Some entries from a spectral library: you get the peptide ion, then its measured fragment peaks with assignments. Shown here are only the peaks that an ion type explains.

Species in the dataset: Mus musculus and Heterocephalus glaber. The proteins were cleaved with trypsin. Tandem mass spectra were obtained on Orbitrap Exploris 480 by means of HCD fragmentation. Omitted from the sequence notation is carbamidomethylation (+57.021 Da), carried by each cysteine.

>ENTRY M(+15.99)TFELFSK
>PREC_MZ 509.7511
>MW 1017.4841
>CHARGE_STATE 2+
peak_mz      abundance    Annotation
120.081      1000         F immonium
129.103      108          y1-H2O
130.086      64           y1-NH3
147.113      115          y1
185.092      57           b2-CH4SO
216.136      56           y2-H2O
221.096      142          a2
234.144      299          y2
249.092      93           b2
312.171      57           y5++
381.215      350          y3
390.204      67           int(FEL)
494.298      234          y4
605.330      94           y5-H2O
623.342      338          y5
770.409      359          y6
871.470      73           y7
$$$$
P(correct): 99%

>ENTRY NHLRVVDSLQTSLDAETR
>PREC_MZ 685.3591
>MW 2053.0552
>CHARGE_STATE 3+
peak_mz      abundance    Annotation
175.120      402          y1
417.729      452          b7++
461.248      446          b8++
476.247      486          y4
517.787      461          b9++
591.277      446          y5
704.368      456          y6
791.393      554          y7
892.440      1000         y8
$$$$
P(correct): 99%

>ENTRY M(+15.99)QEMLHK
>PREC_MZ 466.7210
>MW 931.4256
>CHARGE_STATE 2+
peak_mz      abundance    Annotation
110.072      983          H immonium
129.102      759          y1-H2O
147.114      599          y1
266.161      617          y2-H2O
276.104      600          b2
284.172      752          y2
434.722      811          precursor-CH4SO++
528.293      661          y4
657.338      1000         y5
768.368      947          y6-NH3
785.396      437          y6
$$$$
P(correct): 99%